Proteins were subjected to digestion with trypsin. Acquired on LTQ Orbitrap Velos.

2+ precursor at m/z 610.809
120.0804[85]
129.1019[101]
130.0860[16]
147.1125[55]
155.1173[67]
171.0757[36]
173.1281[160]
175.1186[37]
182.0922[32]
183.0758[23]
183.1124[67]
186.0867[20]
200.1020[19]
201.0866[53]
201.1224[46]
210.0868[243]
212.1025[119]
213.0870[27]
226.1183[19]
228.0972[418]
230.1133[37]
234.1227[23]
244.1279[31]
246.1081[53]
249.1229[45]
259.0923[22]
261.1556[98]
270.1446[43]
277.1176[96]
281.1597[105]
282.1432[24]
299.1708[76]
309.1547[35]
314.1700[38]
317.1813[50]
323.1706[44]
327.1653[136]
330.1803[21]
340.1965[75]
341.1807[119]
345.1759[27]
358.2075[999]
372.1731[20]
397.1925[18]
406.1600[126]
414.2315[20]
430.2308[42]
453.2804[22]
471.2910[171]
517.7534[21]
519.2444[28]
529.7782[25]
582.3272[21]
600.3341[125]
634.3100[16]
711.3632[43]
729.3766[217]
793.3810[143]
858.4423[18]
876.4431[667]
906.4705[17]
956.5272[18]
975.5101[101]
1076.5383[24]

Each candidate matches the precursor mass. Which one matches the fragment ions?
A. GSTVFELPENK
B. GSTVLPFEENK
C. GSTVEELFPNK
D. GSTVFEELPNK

D - GSTVFEELPNK.

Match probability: 99%
Ion assignments:
- 147.1125: y1
- 261.1556: y2
- 358.2075: y3
- 471.2910: y4
- 600.3341: y5
- 729.3766: y6
- 876.4431: y7
- 975.5101: y8
- 246.1081: b3
- 345.1759: b4
- 129.1019: y1-H2O
- 130.0860: y1-NH3
- 244.1279: y2-NH3
- 340.1965: y3-H2O
- 341.1807: y3-NH3
- 453.2804: y4-H2O
- 582.3272: y5-H2O
- 711.3632: y6-H2O
- 529.7782: y9-H2O^2+
- 228.0972: b3-H2O
- 327.1653: b4-H2O
- 317.1813: a4
- 173.1281: TV-CO internal
- 183.1124: TV-H2O internal
- 201.1224: TV internal
- 212.1025: PN internal
- 249.1229: FE-CO internal
- 259.0923: EE internal
- 277.1176: FE internal
- 372.1731: EEL internal
- 406.1600: FEE internal
- 519.2444: FEEL internal
- 120.0804: imm(F)